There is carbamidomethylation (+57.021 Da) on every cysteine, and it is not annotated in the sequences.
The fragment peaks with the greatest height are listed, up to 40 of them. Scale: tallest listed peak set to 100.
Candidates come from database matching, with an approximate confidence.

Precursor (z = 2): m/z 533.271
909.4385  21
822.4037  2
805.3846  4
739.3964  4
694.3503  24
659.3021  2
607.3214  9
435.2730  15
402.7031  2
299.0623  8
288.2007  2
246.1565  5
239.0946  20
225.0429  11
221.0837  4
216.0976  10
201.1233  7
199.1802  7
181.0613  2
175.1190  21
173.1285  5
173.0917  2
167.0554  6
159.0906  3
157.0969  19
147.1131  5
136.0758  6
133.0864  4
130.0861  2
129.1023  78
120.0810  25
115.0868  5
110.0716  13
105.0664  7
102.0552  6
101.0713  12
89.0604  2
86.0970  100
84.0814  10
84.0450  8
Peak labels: y1 175.12, y2 288.20, y3 435.27, y5 607.32, y6 694.35, y7 822.40, y8 909.44, b1 157.10, y7-NH3 805.38, y7-H2O²⁺ 402.70, a1 129.10, int SQ 216.10, immonium Q-NH3 84.05, immonium L/I 86.10, immonium Q 101.07, immonium F 120.08
Assignment: (carb)-ISQSGDFLR (confidence 99%)
Modified residues: carbamylation on the N-terminus
Elemental formula: C45H72N14O16
Calculated monoisotopic mass: 1064.5251 Da
Intensity explained: 70%
Cleavages seen: 7 of 8
From protein: Peptidyl-prolyl cis-trans isomerase FKBP9 (FKBP9, O95302)

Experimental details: Taxon: Homo sapiens. Protease: trypsin. Precursor fragmentation: HCD.